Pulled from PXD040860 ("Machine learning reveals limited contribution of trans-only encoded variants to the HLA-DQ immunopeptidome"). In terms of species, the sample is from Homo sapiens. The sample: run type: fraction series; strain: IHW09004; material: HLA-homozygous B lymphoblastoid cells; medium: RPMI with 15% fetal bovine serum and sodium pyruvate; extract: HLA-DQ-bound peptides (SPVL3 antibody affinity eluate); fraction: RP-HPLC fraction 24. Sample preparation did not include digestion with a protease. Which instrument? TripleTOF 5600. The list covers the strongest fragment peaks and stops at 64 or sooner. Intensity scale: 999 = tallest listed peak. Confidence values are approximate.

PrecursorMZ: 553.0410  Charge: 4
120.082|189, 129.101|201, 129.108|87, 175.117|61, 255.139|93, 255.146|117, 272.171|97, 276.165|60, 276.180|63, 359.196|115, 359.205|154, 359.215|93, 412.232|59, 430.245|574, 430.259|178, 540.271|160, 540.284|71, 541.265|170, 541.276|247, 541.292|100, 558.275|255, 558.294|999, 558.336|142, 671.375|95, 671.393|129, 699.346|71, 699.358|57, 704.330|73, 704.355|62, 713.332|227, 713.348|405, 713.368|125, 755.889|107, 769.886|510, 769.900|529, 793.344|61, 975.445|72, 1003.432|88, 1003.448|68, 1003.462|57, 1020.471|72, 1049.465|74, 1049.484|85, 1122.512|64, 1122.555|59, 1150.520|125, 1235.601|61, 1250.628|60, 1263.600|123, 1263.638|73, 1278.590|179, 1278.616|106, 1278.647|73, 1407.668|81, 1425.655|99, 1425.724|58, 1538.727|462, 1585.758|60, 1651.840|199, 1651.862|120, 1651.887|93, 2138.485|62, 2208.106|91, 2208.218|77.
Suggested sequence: FKTLDSWRDEFLIQASPR
Confidence: 99%
Not ruled out: none close
Chemical formula: C101H153N27O29 | Matched intensity: 49% | Backbone bonds with an ion: 9 of 17 | Taxon: Homo sapiens | Observed mass: 2208.135 Da
Matched peaks: y1 175.12; y2 272.17; y3 359.21; y4 430.25; y5 558.29; y6 671.38; b2 276.17; b10 1278.62; b11 1425.66; b11^2 713.35; b12 1538.73; b12^2 769.89; b13 1651.84; y2-17 255.15; y4-18 412.23; y5-18 540.28; y5-17 541.28; b11-18 1407.67; b11-18^2 704.33; imm F 120.08